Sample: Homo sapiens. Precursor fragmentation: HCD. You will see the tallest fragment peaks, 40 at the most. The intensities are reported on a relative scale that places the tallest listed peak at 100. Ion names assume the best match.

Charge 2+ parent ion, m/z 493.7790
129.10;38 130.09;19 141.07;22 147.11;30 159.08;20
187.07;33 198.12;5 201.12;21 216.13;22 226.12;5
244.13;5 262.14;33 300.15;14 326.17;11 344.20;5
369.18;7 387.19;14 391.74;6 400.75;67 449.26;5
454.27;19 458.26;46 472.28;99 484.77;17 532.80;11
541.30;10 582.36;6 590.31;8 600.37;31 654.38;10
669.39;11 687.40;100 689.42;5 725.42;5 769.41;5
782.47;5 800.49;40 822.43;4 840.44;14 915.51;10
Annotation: y_1 147.11, y_2 262.14, y_4 472.28, y_5 600.37, y_6 687.40, y_6++ 344.20, y_7 800.49, y_7++ 400.75, y_8 915.51, y_8++ 458.26, b_2 187.07, b_3 300.15, b_4 387.19, b_7 725.42, b_8 840.44, y_1-H2O 129.10, y_1-NH3 130.09, y_2-H2O 244.13, y_4-H2O 454.27, y_5-H2O 582.36, y_6-H2O 669.39, y_7-H2O 782.47, y_7-H2O++ 391.74, y_8-H2O++ 449.26, b_4-H2O 369.18, b_8-H2O 822.43, a_2 159.08, precursor-H2O++ 484.77, int SK-H2O 198.12, int LS 201.12, int SK 216.13, int PID 326.17
Rank 1: ADLSKPIDK
P(correct): 0.99
Other candidates: -
Chemical formula: C43H75N11O15
Theoretical neutral mass: 985.5444 Da
Precursor mass error: -1.0 ppm
Bond coverage: 7 of 8
Organism: Homo sapiens
Order not fixed by the main ion series: P6-I7